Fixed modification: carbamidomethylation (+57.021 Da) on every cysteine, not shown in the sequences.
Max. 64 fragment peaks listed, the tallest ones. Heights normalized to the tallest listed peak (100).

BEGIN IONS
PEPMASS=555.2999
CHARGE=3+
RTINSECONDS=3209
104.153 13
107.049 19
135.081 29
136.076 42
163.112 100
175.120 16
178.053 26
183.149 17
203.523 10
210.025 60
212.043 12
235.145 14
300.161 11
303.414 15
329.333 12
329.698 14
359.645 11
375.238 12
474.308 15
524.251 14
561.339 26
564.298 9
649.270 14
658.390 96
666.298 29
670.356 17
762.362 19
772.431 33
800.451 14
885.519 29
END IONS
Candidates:
* INAGM[Oxidation]YILNPSVLSR | 0.50
* INAGM[Oxidation]YLLNPSVLSR | 0.50
I/L variants: identical fragment masses.
Precursor neutral mass: 1662.878 Da
Interpreted peaks for the leading candidate:
175.120,y1+
375.238,y3+
474.308,y4+
561.339,y5+
658.390,y6+
329.698,y6++
772.431,y7+
885.519,y8+
666.298,b6+
649.270,b6-NH3+
762.362,b7-NH3+
136.076,immonium Y

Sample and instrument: Proteins were subjected to digestion with trypsin. Spectra were recorded on Q Exactive using HCD fragmentation.